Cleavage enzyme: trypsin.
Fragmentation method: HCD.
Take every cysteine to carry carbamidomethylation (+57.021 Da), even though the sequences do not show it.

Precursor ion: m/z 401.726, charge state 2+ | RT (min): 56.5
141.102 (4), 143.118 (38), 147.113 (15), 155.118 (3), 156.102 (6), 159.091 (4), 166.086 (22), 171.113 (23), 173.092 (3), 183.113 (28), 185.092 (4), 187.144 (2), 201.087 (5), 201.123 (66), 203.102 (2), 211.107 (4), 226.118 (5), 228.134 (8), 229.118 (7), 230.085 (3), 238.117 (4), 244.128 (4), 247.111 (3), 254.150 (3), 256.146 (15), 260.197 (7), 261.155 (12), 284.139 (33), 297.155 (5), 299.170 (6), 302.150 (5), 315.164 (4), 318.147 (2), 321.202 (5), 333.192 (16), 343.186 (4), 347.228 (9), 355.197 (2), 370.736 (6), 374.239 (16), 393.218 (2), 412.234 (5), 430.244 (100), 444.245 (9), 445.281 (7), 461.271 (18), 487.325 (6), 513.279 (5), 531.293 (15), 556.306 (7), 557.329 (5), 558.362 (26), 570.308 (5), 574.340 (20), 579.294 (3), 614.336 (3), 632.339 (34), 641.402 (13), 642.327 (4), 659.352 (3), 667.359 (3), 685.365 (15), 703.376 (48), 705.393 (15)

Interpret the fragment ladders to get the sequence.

For precursor m/z 401.726 and charge 2+: neutral mass 801.437 Da.

The y ladder begins at 19.018 (water plus a proton) and is read from the C-terminus:
y1 147.113: +128.095 = K
y2 333.192: +186.079 = W
y3 430.244: +97.052 = P
y4 531.293: +101.049 = T
y5 632.339: +101.046 = T
y6 703.376: +71.037 = A
Subtracting the last y ion from MH+: 99.07 = V

The peptide matched here is VATTPWK; its mass is calculated as 801.438 Da.

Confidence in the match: high, 99%
Identified fragments: 143.118 (a2), 147.113 (y1), 159.091 (W immonium), 171.113 (b2), 173.092 (int(AT)), 185.092 (int(TT-H2O)), 203.102 (int(TT)), 254.150 (b3-H2O), 256.146 (int(PW-CO)), 284.139 (int(PW)), 333.192 (y2), 343.186 (y6-H2O++), 355.197 (b4-H2O), 412.234 (y3-H2O), 430.244 (y3), 513.279 (y4-H2O), 531.293 (y4), 632.339 (y5), 685.365 (y6-H2O), 703.376 (y6)